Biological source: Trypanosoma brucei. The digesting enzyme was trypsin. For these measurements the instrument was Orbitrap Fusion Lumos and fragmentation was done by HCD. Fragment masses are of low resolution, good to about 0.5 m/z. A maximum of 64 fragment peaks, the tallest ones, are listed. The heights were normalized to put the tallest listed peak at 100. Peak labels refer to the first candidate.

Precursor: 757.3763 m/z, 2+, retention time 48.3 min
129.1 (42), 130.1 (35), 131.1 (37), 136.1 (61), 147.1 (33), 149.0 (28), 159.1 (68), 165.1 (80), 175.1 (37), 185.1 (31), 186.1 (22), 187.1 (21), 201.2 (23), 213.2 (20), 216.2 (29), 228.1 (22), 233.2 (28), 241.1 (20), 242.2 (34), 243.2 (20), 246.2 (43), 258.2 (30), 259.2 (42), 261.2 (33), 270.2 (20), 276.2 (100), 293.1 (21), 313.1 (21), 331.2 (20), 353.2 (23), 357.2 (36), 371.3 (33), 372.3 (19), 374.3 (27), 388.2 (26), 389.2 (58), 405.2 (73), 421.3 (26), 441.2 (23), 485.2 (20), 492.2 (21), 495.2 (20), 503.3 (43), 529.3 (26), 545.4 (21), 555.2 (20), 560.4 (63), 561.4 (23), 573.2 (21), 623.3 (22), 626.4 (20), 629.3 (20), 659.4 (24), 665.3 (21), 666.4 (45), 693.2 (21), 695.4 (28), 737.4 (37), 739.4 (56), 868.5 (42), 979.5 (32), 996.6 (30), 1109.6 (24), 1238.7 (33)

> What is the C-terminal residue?
Lysine (K)

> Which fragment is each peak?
[(147.1, "y1"), (246.2, "y2"), (374.3, "y3"), (503.3, "y4"), (666.4, "y5"), (737.4, "y6"), (868.5, "y7"), (996.6, "y8"), (1109.6, "y9"), (1238.7, "y10"), (276.2, "b2"), (405.2, "b3"), (129.1, "y1-H2O"), (228.1, "y2-H2O"), (485.2, "y4-H2O"), (258.2, "b2-H2O"), (259.2, "b2-NH3"), (388.2, "b3-NH3"), (629.3, "b5-NH3"), (136.1, "imm. Y")]

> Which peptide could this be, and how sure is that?
FQEIQMAYEQVK (confidence 99%)